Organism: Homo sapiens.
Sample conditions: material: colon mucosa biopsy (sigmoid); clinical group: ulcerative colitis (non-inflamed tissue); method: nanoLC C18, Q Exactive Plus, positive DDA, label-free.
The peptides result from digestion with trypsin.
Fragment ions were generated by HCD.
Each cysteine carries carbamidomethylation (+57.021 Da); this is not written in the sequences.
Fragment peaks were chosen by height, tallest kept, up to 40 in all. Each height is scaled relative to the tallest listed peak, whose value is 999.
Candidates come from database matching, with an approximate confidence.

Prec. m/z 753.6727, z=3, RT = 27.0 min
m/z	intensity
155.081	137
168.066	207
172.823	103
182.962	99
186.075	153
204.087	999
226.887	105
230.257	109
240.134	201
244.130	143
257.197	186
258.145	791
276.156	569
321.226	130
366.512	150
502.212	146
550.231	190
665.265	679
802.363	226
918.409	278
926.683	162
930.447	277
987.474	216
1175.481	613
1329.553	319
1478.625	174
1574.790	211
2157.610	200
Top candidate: KKGEDEDKGPPCGPVNCN(deam)EK
Probability correct: 65%
Alternatives: KKGEDEDKGPPCGPVN(deam)CNEK (20%)
Too few site-determining ions to place the modification firmly.
Protein match: Proteasome activator complex subunit 1 (PSME1, Q06323) | Observed mass: 2257.996 Da
Explained peaks for the first candidate: 155.081 = int(GP), 244.130 = int(DK), 257.197 = b2, 258.145 = y2-H2O, 276.156 = y2, 665.265 = y5, 802.363 = b7, 918.409 = y8, 930.447 = b8, 987.474 = b9, 1175.481 = y10, 1329.553 = y12